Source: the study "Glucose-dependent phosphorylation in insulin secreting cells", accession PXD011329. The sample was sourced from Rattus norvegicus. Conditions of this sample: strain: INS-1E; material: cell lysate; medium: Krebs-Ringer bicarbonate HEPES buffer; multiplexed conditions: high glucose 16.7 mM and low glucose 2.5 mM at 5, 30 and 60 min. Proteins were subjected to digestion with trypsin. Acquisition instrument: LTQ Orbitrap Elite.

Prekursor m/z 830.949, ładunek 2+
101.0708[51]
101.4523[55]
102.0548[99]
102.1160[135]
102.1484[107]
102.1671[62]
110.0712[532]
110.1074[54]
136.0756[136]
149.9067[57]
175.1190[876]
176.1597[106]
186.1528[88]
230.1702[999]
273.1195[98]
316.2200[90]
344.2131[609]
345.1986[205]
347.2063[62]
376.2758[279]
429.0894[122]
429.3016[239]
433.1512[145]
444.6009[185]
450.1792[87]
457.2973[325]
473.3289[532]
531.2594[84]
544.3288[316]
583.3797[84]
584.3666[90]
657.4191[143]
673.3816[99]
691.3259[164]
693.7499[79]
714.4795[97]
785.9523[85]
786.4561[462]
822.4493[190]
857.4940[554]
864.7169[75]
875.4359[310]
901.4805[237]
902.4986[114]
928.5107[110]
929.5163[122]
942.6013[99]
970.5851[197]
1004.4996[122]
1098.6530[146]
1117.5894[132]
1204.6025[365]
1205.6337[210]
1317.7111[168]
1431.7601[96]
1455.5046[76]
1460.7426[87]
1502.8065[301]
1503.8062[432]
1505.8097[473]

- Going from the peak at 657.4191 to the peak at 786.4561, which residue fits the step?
  Taking the difference yields 129.0370, in agreement with glutamate (E), residue mass 129.0426.

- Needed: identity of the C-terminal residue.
  Arginine (R)

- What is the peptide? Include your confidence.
  (tmt)-NLSLEAIQLC(cam)DR
How sure: 0.99

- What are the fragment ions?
  230.17 (whole tag) | 175.12 (y1) | 344.21 (b1) | 857.49 (b6) | 786.46 (b5) | 1204.60 (y10) | 457.30 (b2) | 544.33 (b3) | 875.44 (y7) | 429.30 (a2) | 970.59 (b7) | 822.45 (p-NH3^2+) | 691.33 (y5) | 1098.65 (b8) | 433.15 (y3-NH3) | 657.42 (b4) | 1117.59 (y9) | 1004.50 (y8) | 102.05 (imm. E) | 273.12 (y2-NH3) | 316.22 (a1) | 450.18 (y3) | 101.07 (imm. Q)

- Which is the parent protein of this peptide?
  Phytanoyl-CoA hydroxylase-interacting protein-like (Phyhipl, Q6AYN4), residues 22 to 33.

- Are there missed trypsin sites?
  Zero missed sites.

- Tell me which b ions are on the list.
  b1, b2, b3, b4, b5, b6, b7 and b8.

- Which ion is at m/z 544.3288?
  At m/z 544.3288 the ion is b3, which denotes the first 3 residues (NLS), charge 1+.